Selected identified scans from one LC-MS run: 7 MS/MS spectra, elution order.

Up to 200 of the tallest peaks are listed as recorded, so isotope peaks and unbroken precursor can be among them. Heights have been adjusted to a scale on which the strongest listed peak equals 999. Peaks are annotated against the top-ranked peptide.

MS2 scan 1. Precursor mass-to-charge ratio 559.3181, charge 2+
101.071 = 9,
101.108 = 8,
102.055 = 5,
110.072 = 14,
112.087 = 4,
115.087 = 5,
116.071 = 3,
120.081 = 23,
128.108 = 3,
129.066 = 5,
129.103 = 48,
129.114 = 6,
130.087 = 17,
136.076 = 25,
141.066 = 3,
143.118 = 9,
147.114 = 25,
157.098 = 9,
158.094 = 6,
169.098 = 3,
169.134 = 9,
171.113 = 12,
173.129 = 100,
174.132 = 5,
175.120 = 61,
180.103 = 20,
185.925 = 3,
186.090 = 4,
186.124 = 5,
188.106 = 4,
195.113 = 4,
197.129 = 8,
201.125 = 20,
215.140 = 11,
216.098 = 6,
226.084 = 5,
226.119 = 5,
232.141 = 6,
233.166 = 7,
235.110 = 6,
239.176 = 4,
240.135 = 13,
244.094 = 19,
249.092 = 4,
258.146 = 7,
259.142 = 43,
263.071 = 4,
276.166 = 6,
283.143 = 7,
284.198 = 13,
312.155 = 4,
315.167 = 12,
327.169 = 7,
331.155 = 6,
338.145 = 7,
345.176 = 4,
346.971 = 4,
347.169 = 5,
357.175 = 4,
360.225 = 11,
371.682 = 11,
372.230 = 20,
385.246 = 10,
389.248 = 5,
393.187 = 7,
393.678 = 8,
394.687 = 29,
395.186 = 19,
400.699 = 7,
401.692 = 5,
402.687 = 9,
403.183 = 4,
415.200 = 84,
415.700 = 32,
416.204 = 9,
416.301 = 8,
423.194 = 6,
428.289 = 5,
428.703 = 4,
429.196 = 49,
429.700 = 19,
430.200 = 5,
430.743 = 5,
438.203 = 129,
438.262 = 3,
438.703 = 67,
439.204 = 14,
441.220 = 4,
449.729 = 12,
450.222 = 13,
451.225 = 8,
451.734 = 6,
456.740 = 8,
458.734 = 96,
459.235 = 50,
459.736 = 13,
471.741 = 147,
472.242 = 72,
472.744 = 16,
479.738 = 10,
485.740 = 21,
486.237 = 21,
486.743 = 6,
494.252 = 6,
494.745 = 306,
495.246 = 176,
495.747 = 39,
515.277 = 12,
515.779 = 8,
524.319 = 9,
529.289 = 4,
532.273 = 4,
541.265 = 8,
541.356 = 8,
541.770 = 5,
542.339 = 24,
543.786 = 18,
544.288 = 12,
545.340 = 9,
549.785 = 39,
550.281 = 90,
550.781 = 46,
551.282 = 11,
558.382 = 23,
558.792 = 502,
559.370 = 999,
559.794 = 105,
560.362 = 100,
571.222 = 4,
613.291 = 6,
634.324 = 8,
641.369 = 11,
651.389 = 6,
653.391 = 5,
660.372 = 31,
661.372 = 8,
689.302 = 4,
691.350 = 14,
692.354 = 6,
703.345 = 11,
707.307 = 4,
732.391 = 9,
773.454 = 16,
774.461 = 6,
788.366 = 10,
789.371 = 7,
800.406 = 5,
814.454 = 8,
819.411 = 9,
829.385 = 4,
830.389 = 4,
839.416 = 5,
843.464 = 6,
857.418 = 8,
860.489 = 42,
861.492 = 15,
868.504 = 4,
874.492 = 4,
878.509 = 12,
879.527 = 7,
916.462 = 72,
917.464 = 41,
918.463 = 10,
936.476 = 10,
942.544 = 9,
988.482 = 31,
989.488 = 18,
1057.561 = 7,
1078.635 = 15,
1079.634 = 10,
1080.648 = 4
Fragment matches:
immonium K: 101.11
immonium E: 102.06
immonium R-17: 112.09
y1-18: 129.10
immonium R: 129.11
y1-17: 130.09
y1: 147.11
b3-18: 240.14
b3: 258.15
b4-18: 327.17
b4: 345.18
y3: 416.30
y7(2+): 430.74
y4: 545.34
y5: 660.37
y5+i: 661.37
y6: 773.45
y6+i: 774.46
y7-17: 843.46
y7: 860.49
y7+i: 861.49
Proposed peptides: {"GSLSIDEIRK": 0.90}
Species: Saccharomyces cerevisiae
Measured neutral mass: 1116.622 Da
Stretches of unproven order: G1-L3, I8-R9

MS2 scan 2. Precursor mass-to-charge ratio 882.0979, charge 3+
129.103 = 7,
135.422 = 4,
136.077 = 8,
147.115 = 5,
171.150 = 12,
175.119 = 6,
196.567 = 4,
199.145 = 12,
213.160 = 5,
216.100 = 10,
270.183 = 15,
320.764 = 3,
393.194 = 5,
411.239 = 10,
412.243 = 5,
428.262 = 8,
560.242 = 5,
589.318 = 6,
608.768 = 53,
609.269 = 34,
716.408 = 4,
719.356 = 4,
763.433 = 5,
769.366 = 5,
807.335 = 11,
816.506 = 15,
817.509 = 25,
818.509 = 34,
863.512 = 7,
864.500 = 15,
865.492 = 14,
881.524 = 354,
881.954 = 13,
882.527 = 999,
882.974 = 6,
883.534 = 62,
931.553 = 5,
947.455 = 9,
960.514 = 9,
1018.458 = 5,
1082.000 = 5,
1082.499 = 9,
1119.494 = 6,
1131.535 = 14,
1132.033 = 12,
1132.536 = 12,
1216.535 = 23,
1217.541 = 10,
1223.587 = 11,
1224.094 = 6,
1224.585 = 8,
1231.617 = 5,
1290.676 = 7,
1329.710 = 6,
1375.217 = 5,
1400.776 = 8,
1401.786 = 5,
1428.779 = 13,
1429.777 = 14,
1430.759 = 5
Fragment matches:
a2: 171.15
y1: 175.12
b2: 199.15
b3: 270.18
y3: 393.19
y10(2+): 560.24
y11(2+): 608.77
y11(2+)+i: 609.27
y7: 807.34
y19(2+): 1082.00
y19(2+)+i: 1082.50
y10: 1119.49
y20(2+): 1131.54
y20(2+)+i: 1132.03
y20(2+)+2i: 1132.54
y11: 1216.54
y11+i: 1217.54
y22(2+): 1223.59
y22(2+)+i: 1224.09
y22(2+)+2i: 1224.59
b12: 1329.71
b13: 1428.78
b13+i: 1429.78
Proposed peptides: {"VVAIVESTMRDQVPPNTPSDDMSR": 0.90}
Species: Saccharomyces cerevisiae
Measured neutral mass: 2643.272 Da
Stretches of unproven order: E6-Q12, P15-T17, P18-D21, M22-S23

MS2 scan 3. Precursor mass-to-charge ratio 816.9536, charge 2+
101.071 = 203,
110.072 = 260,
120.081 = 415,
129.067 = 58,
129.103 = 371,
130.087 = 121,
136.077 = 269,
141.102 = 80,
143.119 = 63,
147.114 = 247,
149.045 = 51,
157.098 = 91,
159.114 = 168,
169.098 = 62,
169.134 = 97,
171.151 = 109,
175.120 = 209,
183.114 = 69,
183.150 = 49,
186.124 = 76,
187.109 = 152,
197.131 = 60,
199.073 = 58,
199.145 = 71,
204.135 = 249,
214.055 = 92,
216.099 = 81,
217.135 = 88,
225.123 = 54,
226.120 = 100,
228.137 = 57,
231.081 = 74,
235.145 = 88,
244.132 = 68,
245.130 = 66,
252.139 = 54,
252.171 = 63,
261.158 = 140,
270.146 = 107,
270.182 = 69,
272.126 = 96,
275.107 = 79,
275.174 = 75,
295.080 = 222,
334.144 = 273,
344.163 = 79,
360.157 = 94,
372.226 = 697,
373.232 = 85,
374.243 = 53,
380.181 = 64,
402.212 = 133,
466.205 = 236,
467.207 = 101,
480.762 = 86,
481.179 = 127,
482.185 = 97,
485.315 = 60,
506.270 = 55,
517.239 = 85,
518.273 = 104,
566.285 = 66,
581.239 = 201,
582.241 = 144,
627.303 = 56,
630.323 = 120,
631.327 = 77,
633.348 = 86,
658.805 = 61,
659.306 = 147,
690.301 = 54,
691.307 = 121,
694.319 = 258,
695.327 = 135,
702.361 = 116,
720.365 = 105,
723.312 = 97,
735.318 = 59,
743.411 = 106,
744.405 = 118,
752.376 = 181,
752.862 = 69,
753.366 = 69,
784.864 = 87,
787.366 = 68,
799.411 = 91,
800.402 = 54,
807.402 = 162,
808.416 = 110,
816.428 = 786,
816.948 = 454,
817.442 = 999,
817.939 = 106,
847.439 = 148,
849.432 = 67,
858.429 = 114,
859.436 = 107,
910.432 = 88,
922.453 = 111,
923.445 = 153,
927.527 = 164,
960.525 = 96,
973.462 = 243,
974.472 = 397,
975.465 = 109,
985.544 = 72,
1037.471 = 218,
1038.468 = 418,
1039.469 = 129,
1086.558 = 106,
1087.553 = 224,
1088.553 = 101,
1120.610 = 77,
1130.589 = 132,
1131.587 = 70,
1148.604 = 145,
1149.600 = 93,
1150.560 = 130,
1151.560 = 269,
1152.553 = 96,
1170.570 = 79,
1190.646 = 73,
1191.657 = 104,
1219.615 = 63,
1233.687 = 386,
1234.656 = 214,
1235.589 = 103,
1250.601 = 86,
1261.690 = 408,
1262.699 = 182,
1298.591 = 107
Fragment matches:
immonium F: 120.08
y1-18: 129.10
y1-17: 130.09
y1: 147.11
y2-18: 186.12
y2-17: 187.11
y2: 204.14
PAG internal: 226.12
y3: 275.17
y4: 372.23
y4+i: 373.23
b8(2+): 480.76
y5: 485.32
b4: 518.27
b10-17(2+): 566.29
b7: 847.44
b8: 960.53
a10: 1120.61
b10-18: 1130.59
b10-18+i: 1131.59
b10: 1148.60
b10+i: 1149.60
a11: 1233.69
b11: 1261.69
b11+i: 1262.70
Proposed peptides: {"RFVDESLLSTLPAGK": 0.99}
Species: Saccharomyces cerevisiae
Measured neutral mass: 1631.893 Da
Stretches of unproven order: R1-D4, E5-L7, S9-T10

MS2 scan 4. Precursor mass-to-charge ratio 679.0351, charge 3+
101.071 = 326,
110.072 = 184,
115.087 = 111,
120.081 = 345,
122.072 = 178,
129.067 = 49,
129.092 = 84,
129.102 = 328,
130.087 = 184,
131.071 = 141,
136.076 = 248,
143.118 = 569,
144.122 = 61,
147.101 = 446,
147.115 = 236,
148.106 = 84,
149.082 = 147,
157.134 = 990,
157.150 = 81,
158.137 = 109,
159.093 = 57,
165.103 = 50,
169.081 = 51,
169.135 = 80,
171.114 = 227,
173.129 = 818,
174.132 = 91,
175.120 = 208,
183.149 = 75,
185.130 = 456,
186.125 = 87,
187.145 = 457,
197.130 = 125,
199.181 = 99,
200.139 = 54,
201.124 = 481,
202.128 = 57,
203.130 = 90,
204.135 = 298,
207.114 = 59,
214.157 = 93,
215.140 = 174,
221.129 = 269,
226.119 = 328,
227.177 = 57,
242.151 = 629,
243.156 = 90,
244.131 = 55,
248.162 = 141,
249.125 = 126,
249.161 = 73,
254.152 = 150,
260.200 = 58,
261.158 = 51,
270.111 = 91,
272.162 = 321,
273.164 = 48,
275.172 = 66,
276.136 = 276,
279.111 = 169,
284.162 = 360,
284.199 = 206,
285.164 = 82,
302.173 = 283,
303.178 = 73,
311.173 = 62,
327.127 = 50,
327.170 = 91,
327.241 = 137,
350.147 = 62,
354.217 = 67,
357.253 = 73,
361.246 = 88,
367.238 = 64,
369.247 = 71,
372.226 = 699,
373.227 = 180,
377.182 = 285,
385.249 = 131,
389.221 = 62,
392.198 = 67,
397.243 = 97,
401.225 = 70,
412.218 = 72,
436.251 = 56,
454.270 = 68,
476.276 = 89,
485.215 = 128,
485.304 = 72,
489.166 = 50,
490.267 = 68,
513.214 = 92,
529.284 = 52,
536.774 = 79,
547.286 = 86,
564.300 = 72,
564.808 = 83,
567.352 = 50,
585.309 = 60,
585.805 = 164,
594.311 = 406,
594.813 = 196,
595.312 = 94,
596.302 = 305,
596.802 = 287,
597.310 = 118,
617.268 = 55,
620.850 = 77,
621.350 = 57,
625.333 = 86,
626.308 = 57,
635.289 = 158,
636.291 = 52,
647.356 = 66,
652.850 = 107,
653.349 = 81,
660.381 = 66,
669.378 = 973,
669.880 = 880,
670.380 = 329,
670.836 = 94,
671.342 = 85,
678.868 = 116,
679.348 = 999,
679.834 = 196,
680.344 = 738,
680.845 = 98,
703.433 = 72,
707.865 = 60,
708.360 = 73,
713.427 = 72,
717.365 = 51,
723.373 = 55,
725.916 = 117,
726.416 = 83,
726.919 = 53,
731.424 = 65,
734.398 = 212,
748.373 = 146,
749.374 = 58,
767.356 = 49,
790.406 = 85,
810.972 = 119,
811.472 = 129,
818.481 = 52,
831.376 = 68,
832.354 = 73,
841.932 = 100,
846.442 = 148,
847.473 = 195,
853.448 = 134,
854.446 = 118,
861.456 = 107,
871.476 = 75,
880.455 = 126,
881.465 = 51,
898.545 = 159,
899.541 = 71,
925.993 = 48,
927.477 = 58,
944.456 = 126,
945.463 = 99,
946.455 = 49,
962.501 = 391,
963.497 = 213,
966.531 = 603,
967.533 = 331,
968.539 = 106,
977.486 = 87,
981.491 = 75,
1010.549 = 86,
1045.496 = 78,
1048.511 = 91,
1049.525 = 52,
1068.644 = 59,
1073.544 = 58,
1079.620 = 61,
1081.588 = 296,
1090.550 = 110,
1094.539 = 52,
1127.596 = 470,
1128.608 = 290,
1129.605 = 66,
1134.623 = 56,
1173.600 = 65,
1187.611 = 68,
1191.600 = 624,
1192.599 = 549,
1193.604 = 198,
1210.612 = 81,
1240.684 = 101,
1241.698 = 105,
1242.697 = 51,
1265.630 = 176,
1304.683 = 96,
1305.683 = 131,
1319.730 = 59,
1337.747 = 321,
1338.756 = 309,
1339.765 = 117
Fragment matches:
immonium Q: 101.07
immonium F: 120.08
y1-18: 129.10
y1-17: 130.09
y1: 147.12
a2: 157.13
a2+i: 158.14
b2: 185.13
a3: 214.16
b3: 242.15
b3+i: 243.16
y2: 248.16
GIT-18 internal: 254.15
GIT internal: 272.16
GIT internal+i: 273.16
LGI internal: 284.20
y3: 361.25
TFQ internal: 377.18
LGIT internal: 385.25
FQL internal: 389.22
y7-17(2+): 401.23
y4: 476.28
PEM(ox)D internal: 489.17
ITFQ internal: 490.27
y10(2+): 596.30
y10(2+)+i: 596.80
PEM(ox)DK internal: 617.27
y11-64(2+): 620.85
y11-64(2+)+i: 621.35
y11(2+): 652.85
y11(2+)+i: 653.35
y6: 703.43
y12-18(2+): 707.87
y12-17(2+): 708.36
b7: 731.42
y13(2+): 790.41
y7: 818.48
y16(2+): 925.99
y9: 1094.54
y10-64: 1127.60
y10-64+i: 1128.61
y10-64+2i: 1129.61
y10-18: 1173.60
y10: 1191.60
y10+i: 1192.60
y10+2i: 1193.60
y11-64: 1240.68
y11: 1304.68
y11+i: 1305.68
Proposed peptides: {"ALGITFQLPEM(ox)DKVDITK": 0.99}
Species: Saccharomyces cerevisiae
Measured neutral mass: 2034.083 Da
Stretches of unproven order: A1-L2, I4-T5, F6-Q7, E10-M11, K13-V14
Likely also present: GIPQTLLNEMGGK, charge 2, m/z 679.36; its peaks: b2 171.11, y2 204.14, y3 261.16, y4 392.20, y6 635.29, y7 748.37, y8 861.46, y9 962.50, b9 966.53, y11 1187.61

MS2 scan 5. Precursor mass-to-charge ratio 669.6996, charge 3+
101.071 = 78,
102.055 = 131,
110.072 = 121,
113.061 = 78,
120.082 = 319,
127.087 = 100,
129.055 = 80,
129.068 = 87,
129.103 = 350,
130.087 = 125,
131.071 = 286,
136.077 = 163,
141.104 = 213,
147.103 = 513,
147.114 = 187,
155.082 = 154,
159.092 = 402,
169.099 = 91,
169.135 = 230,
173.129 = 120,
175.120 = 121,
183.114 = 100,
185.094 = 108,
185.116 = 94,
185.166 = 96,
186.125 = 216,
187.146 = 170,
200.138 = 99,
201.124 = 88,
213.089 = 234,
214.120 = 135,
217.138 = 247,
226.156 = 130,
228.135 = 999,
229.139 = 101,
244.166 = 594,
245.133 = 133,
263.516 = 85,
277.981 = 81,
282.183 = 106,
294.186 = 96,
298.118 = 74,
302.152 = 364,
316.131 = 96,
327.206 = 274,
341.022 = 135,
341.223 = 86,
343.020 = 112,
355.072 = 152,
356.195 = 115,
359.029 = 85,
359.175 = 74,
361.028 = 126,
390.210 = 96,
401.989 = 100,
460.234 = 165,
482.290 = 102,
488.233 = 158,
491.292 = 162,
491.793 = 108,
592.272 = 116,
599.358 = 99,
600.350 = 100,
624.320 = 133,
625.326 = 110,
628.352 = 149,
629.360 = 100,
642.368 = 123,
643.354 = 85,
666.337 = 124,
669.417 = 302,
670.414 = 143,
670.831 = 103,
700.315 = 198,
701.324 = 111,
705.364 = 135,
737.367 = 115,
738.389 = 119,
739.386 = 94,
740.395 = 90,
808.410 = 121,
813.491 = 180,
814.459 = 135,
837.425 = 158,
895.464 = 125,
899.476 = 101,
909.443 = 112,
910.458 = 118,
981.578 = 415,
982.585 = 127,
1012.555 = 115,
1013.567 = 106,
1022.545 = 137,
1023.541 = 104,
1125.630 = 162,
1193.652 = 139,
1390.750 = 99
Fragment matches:
immonium Q: 101.07
immonium F: 120.08
y1-18: 129.10
y1-17: 130.09
y1: 147.11
immonium W: 159.09
a2: 200.14
y2-18: 226.16
b2: 228.14
b2+i: 229.14
y2: 244.17
PGF internal: 302.15
b3: 327.21
LNQ internal: 356.20
y9-18(2+): 482.29
PGFW internal: 488.23
y9(2+): 491.29
y9(2+)+i: 491.79
y5: 599.36
b6: 628.35
b6+i: 629.36
PGFWPD internal: 700.32
PGFWPD internal+i: 701.32
y7: 813.49
y9: 981.58
y9+i: 982.59
y11: 1193.65
b13-18: 1390.75
Proposed peptides: {"LNVPGFWPDPATLNQIPK": 0.99}
Species: Saccharomyces cerevisiae
Measured neutral mass: 2006.077 Da
Stretches of unproven order: L1-N2, P4-F6, P8-D9, P10-A11, T12-L13, N14-I16

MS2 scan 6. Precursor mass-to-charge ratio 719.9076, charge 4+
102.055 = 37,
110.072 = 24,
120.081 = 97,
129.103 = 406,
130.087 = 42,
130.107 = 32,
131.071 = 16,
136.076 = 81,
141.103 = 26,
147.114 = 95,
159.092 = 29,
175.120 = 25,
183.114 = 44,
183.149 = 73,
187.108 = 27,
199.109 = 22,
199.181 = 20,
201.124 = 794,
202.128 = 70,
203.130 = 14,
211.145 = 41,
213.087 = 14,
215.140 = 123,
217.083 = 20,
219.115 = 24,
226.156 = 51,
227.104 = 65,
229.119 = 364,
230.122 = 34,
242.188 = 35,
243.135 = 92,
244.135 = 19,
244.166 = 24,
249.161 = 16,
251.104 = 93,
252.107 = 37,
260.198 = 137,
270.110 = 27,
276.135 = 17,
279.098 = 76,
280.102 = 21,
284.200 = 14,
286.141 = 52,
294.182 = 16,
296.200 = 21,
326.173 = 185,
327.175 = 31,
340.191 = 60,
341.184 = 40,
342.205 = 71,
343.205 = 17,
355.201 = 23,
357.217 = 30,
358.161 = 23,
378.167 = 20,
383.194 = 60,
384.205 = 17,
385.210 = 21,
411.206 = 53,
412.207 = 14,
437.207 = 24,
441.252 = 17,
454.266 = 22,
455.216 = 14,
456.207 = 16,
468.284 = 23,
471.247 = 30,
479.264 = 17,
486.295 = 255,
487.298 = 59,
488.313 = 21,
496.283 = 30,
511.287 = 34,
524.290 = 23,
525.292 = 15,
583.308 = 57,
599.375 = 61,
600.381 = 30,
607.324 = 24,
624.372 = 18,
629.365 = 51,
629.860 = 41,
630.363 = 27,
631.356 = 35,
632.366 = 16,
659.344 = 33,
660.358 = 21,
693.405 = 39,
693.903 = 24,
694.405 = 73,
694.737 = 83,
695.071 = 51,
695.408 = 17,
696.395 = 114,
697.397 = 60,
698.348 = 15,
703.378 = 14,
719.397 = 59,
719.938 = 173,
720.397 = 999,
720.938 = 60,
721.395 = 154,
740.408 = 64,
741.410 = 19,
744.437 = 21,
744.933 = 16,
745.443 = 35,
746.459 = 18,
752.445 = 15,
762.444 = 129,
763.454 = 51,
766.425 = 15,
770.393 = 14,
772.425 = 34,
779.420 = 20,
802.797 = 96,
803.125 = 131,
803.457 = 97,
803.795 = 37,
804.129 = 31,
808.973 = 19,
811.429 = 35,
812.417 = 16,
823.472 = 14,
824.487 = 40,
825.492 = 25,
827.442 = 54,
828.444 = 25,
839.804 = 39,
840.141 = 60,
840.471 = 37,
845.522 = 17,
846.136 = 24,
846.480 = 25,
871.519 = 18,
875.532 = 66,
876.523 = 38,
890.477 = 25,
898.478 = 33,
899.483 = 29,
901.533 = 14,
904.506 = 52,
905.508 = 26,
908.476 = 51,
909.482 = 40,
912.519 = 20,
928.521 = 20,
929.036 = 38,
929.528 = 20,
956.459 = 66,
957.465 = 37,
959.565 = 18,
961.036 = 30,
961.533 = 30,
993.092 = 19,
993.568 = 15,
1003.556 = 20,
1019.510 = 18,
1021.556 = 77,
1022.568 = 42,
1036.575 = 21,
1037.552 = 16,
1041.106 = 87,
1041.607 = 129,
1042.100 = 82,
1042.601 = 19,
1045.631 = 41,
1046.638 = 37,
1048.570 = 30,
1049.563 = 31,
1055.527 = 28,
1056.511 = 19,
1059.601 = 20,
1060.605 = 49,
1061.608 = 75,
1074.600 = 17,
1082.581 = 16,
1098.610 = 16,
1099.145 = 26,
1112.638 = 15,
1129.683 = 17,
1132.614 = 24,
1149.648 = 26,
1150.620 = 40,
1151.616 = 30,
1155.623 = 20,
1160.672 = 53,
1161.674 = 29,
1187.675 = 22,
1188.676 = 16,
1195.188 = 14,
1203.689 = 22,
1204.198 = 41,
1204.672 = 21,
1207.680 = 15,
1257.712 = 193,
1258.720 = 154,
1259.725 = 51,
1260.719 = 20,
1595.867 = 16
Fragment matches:
immonium E: 102.06
y1-18: 129.10
y1-17: 130.09
y1-18+i: 130.11
immonium Y: 136.08
y1: 147.11
PL-28 internal: 183.15
EP-28 internal: 199.11
a2: 201.12
a2+i: 202.13
a2+2i: 203.13
PL internal: 211.15
DP internal: 213.09
IE-28 internal: 215.14
PK internal: 226.16
EP internal: 227.10
b2: 229.12
b2+i: 230.12
y2-18: 242.19
IE internal: 243.14
IE internal+i: 244.14
y2: 260.20
PDG internal: 270.11
GLI internal: 284.20
DGL internal: 286.14
PLD internal: 326.17
PLD internal+i: 327.18
IEP internal: 340.19
DPK internal: 341.18
b3: 342.21
b3+i: 343.21
KDI internal: 357.22
DIE internal: 358.16
PDGL internal: 383.19
LDPK internal: 454.27
EPLD internal: 455.22
y4-18: 468.28
b4: 471.25
y4: 486.30
IYLP internal: 487.30
PDGLI internal: 496.28
b9(2+): 511.29
PKDIE internal: 583.31
y5: 599.38
y5+i: 600.38
y11(2+): 629.37
PDGLIY internal: 659.34
y12(2+): 693.41
y12(2+)+i: 693.90
y18(3+): 694.41
y18(3+)+i: 694.74
y18(3+)+2i: 695.07
y18(3+)+3i: 695.41
PKDIEI internal: 696.40
PKDIEI internal+i: 697.40
y6-18: 744.44
y6: 762.44
y6+i: 763.45
y21(3+): 802.80
y21(3+)+i: 803.13
y21(3+)+2i: 803.46
y21(3+)+3i: 803.80
y7: 875.53
y16(2+): 928.52
a9: 993.57
b9-18: 1003.56
b9: 1021.56
b9+i: 1022.57
y18(2+): 1041.11
y18(2+)+i: 1041.61
y18(2+)+2i: 1042.10
y18(2+)+3i: 1042.60
y9: 1045.63
y9+i: 1046.64
b19-17(2+): 1049.56
y19(2+): 1098.61
y10: 1160.67
y10+i: 1161.67
y21-17(2+): 1195.19
y21(2+): 1203.69
y21(2+)+i: 1204.20
y11: 1257.71
y11+i: 1258.72
y11+2i: 1259.73
y11+3i: 1260.72
Proposed peptides: {"DLIEPLDPKDIEIKPDGLIYLPEIK": 0.99}
Species: Saccharomyces cerevisiae
Measured neutral mass: 2875.601 Da
Stretches of unproven order: D1-L2, P5-L6, P8-K9, D10-I13, G17-L18, P22-E23

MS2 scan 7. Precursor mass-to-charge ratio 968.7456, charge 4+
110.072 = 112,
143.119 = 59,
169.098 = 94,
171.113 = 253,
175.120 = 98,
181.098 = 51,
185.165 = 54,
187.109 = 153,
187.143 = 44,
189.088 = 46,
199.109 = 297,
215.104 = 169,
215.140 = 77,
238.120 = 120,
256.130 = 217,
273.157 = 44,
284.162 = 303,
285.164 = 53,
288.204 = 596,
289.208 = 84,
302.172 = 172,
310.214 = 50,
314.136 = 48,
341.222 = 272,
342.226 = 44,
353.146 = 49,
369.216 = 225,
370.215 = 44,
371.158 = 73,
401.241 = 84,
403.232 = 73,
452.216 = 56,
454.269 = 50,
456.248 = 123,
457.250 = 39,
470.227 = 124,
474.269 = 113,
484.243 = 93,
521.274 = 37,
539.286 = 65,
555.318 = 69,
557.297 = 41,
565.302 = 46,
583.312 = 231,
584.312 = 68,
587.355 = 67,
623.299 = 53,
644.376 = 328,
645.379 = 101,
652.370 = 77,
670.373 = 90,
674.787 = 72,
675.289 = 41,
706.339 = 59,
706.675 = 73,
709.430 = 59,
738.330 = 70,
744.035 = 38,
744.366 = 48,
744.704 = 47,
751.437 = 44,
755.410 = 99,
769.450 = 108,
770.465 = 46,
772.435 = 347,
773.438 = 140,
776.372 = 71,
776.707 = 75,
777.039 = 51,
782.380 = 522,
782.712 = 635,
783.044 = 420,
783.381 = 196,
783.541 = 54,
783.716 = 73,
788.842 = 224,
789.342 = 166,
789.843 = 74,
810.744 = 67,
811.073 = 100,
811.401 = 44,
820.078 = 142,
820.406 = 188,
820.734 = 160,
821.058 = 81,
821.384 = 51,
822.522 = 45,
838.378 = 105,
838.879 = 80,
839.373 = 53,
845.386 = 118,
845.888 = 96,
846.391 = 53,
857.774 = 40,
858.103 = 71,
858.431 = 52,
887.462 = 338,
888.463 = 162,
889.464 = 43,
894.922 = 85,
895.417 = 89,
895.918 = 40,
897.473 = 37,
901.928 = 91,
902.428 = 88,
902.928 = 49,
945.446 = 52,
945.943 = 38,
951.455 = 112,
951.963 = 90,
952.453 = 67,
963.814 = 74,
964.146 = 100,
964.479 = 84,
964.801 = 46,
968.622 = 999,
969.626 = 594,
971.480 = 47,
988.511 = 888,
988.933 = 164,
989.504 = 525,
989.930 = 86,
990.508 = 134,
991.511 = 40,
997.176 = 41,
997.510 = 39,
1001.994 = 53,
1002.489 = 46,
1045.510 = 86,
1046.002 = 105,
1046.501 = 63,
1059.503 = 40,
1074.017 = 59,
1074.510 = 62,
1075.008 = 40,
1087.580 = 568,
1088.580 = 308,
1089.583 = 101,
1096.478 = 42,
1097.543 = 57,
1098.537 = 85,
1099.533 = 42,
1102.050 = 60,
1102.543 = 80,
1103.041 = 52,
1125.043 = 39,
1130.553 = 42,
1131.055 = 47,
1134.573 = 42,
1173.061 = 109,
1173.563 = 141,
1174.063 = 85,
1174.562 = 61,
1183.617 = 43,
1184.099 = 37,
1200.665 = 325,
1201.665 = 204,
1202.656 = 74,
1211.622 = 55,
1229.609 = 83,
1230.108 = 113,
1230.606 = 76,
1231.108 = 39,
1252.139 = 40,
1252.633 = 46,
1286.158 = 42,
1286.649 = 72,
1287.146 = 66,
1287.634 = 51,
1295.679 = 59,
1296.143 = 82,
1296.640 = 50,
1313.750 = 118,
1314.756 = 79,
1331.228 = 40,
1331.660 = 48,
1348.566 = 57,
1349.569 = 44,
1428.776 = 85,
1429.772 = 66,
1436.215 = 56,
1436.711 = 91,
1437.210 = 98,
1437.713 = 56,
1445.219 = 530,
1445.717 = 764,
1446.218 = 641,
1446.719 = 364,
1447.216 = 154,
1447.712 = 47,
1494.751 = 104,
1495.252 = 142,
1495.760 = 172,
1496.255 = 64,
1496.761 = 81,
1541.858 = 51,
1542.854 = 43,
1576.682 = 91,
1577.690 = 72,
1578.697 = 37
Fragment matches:
immonium H: 110.07
GI-28 internal: 143.12
GI internal: 171.11
y1: 175.12
PT-18 internal: 181.10
a2: 187.11
TI-28 internal: 187.14
ST internal: 189.09
PT internal: 199.11
b2: 215.10
TI internal: 215.14
PTG-18 internal: 238.12
PTG internal: 256.13
a3: 284.16
a3+i: 285.16
y2: 288.20
y2+i: 289.21
IST internal: 302.17
IVP internal: 310.21
DPT internal: 314.14
PTGI internal: 369.22
PTGI internal+i: 370.22
DPTG internal: 371.16
STIV internal: 401.24
y3: 403.23
b5-18: 452.22
PTGIS internal: 456.25
PTGIS internal+i: 457.25
b5: 470.23
y4: 474.27
a6: 555.32
PTGIST internal: 557.30
b6-18: 565.30
b6: 583.31
b6+i: 584.31
y5: 587.36
PMASHV internal: 623.30
y6: 644.38
y6+i: 645.38
y7-17: 755.41
y7: 772.44
y7+i: 773.44
y8: 887.46
y8+i: 888.46
y8+2i: 889.46
y16(2+): 897.47
y26(3+): 963.81
y26(3+)+i: 964.15
y26(3+)+2i: 964.48
y9-17: 971.48
y9: 988.51
y10: 1087.58
y10+i: 1088.58
y10+2i: 1089.58
y11: 1200.67
y11+i: 1201.67
y22(2+): 1252.14
y22(2+)+i: 1252.63
y12: 1313.75
y12+i: 1314.76
y13: 1428.78
y13+i: 1429.77
y26-18(2+): 1436.22
y26-18(2+)+i: 1436.71
y26-18(2+)+2i: 1437.21
y26-18(2+)+3i: 1437.71
y26(2+): 1445.22
y26(2+)+i: 1445.72
y26(2+)+2i: 1446.22
y26(2+)+3i: 1446.72
y27(2+): 1494.75
y27(2+)+i: 1495.25
y27(2+)+2i: 1495.76
y27(2+)+3i: 1496.26
y14: 1541.86
y14+i: 1542.85
Proposed peptides: {"VDPTGISTIVPMASHVDQTEHDLDILVTDQGLADLR": 0.99}
Species: Saccharomyces cerevisiae
Measured neutral mass: 3870.953 Da
Stretches of unproven order: V1-D2, P3-G5, S7-I9, P11-S14, H15-E20, H21-D22

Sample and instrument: Sample: Saccharomyces cerevisiae. The study screens AMPylated (and phosphorylated) proteins in yeast mitochondria from wild-type cells and cells lacking the SelO-family AMPylase Fmp40. Percoll-purified mitochondria from both strains were analysed label-free, alongside Trx3-myc pull-downs from both backgrounds. A role for Atp16 serine 29 modification in ATP synthase coupling was then tested with point mutants. Percoll-gradient purified mitochondria from YPGlyA-grown cells, guanidine lysis, acetone precipitation, tryptic digestion; Evosep One with Orbitrap Exploris 480, DDA positive mode; searches include phosphoadenosine (HKSTY) and phosphorylation variable modifications. Recorded for this sample: material: mitochondria; genotype: fmp40 deletion; method: Orbitrap Exploris 480, DDA positive mode. The digesting enzyme was trypsin. Acquired with HCD fragmentation.